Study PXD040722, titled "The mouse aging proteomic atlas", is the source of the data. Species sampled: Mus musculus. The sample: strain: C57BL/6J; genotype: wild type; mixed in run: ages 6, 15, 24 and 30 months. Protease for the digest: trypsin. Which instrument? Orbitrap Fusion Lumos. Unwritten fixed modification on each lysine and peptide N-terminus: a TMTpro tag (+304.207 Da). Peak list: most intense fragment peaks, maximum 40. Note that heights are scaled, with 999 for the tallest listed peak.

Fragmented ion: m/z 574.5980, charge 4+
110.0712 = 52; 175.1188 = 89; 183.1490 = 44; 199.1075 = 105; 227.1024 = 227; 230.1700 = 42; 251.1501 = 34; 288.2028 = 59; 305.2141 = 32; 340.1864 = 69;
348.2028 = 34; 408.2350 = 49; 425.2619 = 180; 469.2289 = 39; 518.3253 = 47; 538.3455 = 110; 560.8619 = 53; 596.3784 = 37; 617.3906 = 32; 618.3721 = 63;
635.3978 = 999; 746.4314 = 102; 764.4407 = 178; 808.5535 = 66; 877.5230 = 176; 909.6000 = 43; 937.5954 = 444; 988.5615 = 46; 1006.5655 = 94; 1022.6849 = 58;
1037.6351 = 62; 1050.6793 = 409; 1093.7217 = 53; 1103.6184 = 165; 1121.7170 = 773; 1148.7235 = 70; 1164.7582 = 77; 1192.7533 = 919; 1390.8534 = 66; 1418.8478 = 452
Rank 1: AKEIAAPELEPLHLR
Confidence: confident
Lower-ranked matches: none found
Modified residues: only the fixed ones
Theoretical neutral mass: 2294.3607 Da
Precursor mass error: +0.9 ppm
Explained intensity: 94%
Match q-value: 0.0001
Precursor neutral mass: 2294.363 Da
Order taken from the database: A1-K2
Peak labels:
175.1188: y1 +R
288.2028: y2 +L
425.2619: y3 +H
538.3455: y4 +L
635.3978: y5 +P
764.4407: y6 +E
877.5230: y7 +L
1006.5655: y8 +E
1103.6184: y9 +P
808.5535: b2 +AK
937.5954: b3 +E
1050.6793: b4 +I
1121.7170: b5 +A
1192.7533: b6 +A
1418.8478: b8 +PE
408.2350: y3-NH3
618.3721: y5-NH3
746.4314: y6-H2O
988.5615: y8-H2O
909.6000: a3
1022.6849: a4
1093.7217: a5
1164.7582: a6
1390.8534: a8
199.1075: int PE-CO
227.1024: int PE
251.1501: int LH
340.1864: int PEL
348.2028: int PLH
469.2289: int PELE
110.0712: imm H
305.2141: cleaved tag